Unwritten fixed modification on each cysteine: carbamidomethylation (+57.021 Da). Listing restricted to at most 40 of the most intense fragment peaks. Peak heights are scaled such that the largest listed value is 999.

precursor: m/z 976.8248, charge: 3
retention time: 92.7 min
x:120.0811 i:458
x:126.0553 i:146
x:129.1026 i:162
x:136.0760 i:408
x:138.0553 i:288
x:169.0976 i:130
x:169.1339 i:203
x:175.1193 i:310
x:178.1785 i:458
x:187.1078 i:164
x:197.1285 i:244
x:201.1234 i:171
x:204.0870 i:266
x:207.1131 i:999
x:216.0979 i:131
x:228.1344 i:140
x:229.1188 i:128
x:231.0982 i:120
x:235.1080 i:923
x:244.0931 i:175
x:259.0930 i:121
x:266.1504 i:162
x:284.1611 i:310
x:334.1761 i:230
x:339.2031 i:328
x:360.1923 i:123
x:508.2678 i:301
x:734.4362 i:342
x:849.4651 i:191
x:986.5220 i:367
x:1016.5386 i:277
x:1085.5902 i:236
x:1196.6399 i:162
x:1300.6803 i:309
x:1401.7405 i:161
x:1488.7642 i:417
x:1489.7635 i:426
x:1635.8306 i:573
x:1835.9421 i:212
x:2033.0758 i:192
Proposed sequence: SFVSSSSSQPVSIFSTSQVHDLIFWR
Match probability: 95%
Not ruled out: none in contention
Molecular formula: C133H198N34O41 | Explained intensity: 74% | Backbone bonds with an ion: 14 of 25
Peaks accounted for: 120.0811 (Imm-F), 169.0976 (internal-VS-H2O), 169.1339 (internal-PV-CO), 175.1193 (y1), 187.1078 (internal-VS), 197.1285 (internal-PV), 201.1234 (internal-SI), 207.1131 (a2), 216.0979 (internal-SQ), 228.1344 (internal-QV), 229.1188 (internal-DL), 235.1080 (b2), 266.1504 (internal-PVS-H2O), 284.1611 (internal-PVS), 334.1761 (b3), 508.2678 (y3), 734.4362 (y5), 849.4651 (y6), 986.5220 (y7), 1016.5386 (y17²⁺), 1085.5902 (y8), 1300.6803 (y10), 1401.7405 (y11), 1488.7642 (y12), 1489.7635 (y12 M+1), 1635.8306 (y13), 1835.9421 (y15)

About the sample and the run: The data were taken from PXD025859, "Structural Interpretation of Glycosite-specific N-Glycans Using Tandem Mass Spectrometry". The sample: organism: Mus musculus; material: brain; treatment: sialidase. Enzyme: trypsin. Fragmentation was carried out by HCD, with Orbitrap Fusion Lumos as the instrument.